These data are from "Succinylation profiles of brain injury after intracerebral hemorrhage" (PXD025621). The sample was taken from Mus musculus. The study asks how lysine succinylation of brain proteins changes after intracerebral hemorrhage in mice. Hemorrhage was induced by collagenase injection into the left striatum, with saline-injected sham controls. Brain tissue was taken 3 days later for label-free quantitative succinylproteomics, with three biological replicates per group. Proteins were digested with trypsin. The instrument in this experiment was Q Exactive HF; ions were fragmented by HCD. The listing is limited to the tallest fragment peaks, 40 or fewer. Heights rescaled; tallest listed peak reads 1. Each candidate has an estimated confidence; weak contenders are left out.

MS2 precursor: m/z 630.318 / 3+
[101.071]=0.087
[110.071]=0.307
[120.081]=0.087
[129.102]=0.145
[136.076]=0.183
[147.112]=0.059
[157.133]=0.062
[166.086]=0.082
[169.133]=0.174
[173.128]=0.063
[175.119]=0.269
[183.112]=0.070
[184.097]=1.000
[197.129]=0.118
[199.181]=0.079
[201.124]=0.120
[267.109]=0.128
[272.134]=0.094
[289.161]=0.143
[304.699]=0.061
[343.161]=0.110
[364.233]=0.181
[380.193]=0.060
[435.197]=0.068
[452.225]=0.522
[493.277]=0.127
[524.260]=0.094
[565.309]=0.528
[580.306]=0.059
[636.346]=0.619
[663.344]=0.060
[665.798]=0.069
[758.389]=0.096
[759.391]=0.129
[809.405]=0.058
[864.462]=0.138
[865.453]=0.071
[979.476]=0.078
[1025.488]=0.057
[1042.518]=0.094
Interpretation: ILHESTQTDK[+100.0160]ALYNR 99%
Modifications: succinylation on K10; Chemical formula: C81H129N23O29; Calculated monoisotopic mass: 1887.9327 Da; Backbone bonds with an ion: 11 of 14; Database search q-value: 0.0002; Protein match: Monofunctional C1-tetrahydrofolate synthase, mitochondrial (Mthfd1l, Q3V3R1); Organism: Mus musculus
Explained peaks: 636.346 y5+ | 565.309 y4+ | 452.225 y3+ | 110.071 immonium H | 175.119 y1+ | 136.076 immonium Y | 364.233 b3+ | 289.161 y2+ | 864.462 y6+ | 267.109 internal HE | 493.277 b4+ | 272.134 y2-NH3+ | 101.071 immonium Q | 199.181 a2+ | 979.476 y7+ | 435.197 y3-NH3+ | 663.344 b6-H2O+ | 380.193 internal LHE | 580.306 b5+ | 809.405 b7+ | 1025.488 b9+